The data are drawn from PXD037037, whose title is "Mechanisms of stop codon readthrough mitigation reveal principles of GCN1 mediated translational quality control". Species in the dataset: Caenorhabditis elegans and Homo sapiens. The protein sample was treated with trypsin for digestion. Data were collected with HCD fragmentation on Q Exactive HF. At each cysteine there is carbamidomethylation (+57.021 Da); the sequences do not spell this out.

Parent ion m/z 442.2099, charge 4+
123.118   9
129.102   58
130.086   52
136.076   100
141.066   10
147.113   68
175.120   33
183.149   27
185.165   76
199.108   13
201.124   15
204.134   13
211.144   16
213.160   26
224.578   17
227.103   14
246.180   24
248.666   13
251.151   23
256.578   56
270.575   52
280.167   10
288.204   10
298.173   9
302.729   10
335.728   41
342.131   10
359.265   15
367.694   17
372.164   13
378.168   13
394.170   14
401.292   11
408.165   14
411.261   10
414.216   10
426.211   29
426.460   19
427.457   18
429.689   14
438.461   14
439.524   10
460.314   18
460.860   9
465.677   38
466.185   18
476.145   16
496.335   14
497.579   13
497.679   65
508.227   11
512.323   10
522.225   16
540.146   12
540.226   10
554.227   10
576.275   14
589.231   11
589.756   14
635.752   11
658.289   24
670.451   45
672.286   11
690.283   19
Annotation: 147.113 -> y1 | 246.180 -> y2 | 359.265 -> y3 | 248.666 -> y4^2 | 497.579 -> y12^3 | 540.146 -> b5 | 129.102 -> y1-H2O | 130.086 -> y1-NH3 | 141.066 -> b2-CH4SO | 476.145 -> b5-CH4SO | 589.231 -> b6-CH4SO | 426.211 -> p-CH4SO^4 | 342.131 -> internal-PED | 414.216 -> internal-LYH | 136.076 -> imm(Y) | 426.460 -> p-CH4SO^4 isotope
Putative peptide: GM[Oxidation]APELPEDLYHLVK with a calcium ion in place of two protons (+37.947 Da) (unlocalised) (very weak); else GMAP[Oxidation]ELPEDLYHLVK with a calcium ion in place of two protons (+37.947 Da); the site is not settled (very weak)
The site of the modification is ambiguous.
Precursor neutral mass: 1764.810 Da